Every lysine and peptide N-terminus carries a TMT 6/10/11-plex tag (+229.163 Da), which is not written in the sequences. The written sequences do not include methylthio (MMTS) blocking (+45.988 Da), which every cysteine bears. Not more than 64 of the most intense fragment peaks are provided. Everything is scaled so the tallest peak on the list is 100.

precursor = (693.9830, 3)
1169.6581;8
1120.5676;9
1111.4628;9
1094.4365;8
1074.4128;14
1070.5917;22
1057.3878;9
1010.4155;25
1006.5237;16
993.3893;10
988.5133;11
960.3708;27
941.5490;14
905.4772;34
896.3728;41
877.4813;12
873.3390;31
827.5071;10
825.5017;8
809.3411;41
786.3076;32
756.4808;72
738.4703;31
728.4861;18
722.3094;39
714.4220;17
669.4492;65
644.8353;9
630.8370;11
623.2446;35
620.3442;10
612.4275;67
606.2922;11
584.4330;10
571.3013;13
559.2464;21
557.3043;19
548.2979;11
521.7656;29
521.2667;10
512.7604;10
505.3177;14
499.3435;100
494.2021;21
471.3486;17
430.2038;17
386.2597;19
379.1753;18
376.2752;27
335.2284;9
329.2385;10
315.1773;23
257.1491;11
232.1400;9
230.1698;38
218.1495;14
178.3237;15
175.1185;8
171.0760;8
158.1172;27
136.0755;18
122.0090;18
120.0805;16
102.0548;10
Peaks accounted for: 175.1185 y1 +R; 232.1400 y2 +G; 379.1753 y3 +M[Oxidation]; 494.2021 y4 +D; 623.2446 y5 +E; 786.3076 y6 +Y; 873.3390 y7 +S; 960.3708 y8 +S; 1074.4128 y9 +N; 329.2385 b1 +V; 386.2597 b2 +G; 499.3435 b3 +L; 612.4275 b4 +I; 669.4492 b5 +G; 756.4808 b6 +S; 905.4772 b7 +C; 1006.5237 b8 +T; 1120.5676 b9 +N; 315.1773 y3-CH4SO; 430.2038 y4-CH4SO; 559.2464 y5-CH4SO; 722.3094 y6-CH4SO; 809.3411 y7-CH4SO; 896.3728 y8-CH4SO; 1010.4155 y9-CH4SO; 1057.3878 y9-NH3; 1111.4628 y10-CH4SO; 738.4703 b6-H2O; 988.5133 b8-H2O; 471.3486 a3; 584.4330 a4; 728.4861 a6; 877.4813 a7; 102.0548 immonium E; 136.0755 immonium Y; 230.1698 intact tag
Proposed sequence: VGLIGSCTNSSYEDM[Oxidation]GR
Est. probability: 99%
Could also be: none
PTMs: oxidation on M15; Formula: C81[13C]4H139N22[15N]O31S3; Theoretical neutral mass: 2078.9274 Da; Precursor mass error: -0.1 ppm; Explained intensity: 72%; Bonds covered: 16 of 16; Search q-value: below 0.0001; Species: Mus musculus

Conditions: The sample was obtained from Mus musculus. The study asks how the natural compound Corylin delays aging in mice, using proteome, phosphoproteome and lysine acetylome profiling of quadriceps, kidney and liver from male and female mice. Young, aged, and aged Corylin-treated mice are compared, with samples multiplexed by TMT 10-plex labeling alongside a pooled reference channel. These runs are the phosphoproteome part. Digested with trypsin. The mass spectrometer used for acquisition was Orbitrap Fusion Lumos.